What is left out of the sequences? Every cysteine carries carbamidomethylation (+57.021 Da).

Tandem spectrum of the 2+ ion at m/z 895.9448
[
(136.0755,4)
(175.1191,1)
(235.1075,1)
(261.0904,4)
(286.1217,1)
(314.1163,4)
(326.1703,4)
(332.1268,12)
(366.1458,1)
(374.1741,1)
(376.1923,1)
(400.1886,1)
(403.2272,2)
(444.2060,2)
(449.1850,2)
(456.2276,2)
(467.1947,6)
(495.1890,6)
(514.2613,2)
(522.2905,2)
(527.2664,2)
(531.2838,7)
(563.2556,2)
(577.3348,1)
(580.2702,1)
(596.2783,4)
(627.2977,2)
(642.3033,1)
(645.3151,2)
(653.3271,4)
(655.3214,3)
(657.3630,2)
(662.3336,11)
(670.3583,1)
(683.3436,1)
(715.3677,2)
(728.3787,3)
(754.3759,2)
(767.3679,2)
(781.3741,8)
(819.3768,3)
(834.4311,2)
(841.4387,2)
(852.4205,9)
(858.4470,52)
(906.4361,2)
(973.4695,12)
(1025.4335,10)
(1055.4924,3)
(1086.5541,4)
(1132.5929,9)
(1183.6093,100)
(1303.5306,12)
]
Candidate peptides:
* EMAYIPLDPVMQAQGK - 99%
Elemental formula: C79H127N19O24S2
Calculated monoisotopic mass: 1789.8743 Da
Error: +0.4 ppm
Bond coverage: 10 of 15
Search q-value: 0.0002
Measured neutral mass: 1789.875 Da
Order taken from the database: E1-M2, P9-V10, A13-K16
Peaks accounted for: 136.08 Imm-Y; 235.11 int(AY); 261.09 b(2); 314.12 b(3)-H2O; 326.17 int(PLD); 332.13 b(3); 366.15 int(MAY); 403.23 y(4); 456.23 int(PVMQ); 467.19 a(4); 495.19 b(4); 514.26 y(5)-NH3; 522.29 int(PLDPV); 527.27 int(PVMQA); 531.28 y(5); 653.33 int(PLDPVM); 655.32 int(PVMQAQ); 662.33 y(6); 858.45 y(8); 973.47 y(9); 1086.55 y(10); 1183.61 y(11)

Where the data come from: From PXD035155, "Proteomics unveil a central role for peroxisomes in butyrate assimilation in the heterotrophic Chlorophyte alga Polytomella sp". Organism: Polytomella sp. SAG 198.80. Conditions of this sample: strain: SAG 198.80; material: cells; medium: HBP medium with butyrate (1 gC/L); time: exponential growth phase. Proteins were cut into peptides with trypsin. MS used: Q Exactive HF.